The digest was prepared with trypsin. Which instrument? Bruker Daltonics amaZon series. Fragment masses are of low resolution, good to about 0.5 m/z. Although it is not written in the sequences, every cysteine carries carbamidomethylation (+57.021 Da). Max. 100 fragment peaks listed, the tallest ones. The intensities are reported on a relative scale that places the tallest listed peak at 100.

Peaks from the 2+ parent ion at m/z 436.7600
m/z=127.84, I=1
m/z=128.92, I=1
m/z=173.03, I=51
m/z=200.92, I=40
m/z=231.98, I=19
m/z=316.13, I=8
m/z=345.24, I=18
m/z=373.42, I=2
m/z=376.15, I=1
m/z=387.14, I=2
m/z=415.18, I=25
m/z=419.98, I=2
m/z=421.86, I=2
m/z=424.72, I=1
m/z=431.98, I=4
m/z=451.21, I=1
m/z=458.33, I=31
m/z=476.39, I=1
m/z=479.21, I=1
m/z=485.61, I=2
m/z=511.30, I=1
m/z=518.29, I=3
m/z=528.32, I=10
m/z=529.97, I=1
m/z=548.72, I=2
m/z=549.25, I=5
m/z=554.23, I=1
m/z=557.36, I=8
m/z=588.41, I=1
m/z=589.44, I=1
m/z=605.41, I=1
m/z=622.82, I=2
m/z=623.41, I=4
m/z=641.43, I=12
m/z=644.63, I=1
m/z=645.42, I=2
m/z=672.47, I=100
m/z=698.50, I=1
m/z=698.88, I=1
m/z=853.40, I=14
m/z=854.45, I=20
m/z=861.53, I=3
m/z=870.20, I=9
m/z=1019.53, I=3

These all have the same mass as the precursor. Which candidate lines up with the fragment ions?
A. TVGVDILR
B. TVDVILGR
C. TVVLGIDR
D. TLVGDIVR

B, TVDVILGR. A count of matched b and y ions gives 3 for A, 11 for B, 3 for C and 2 for D.

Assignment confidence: 99%
Peak labels: 173.03 [a2], 231.98 [y2], 316.13 [b3], 345.24 [y3], 415.18 [b4], 458.33 [y4], 528.32 [b5], 557.36 [y5], 623.41 [b6-H2O], 641.43 [b6], 672.47 [y6]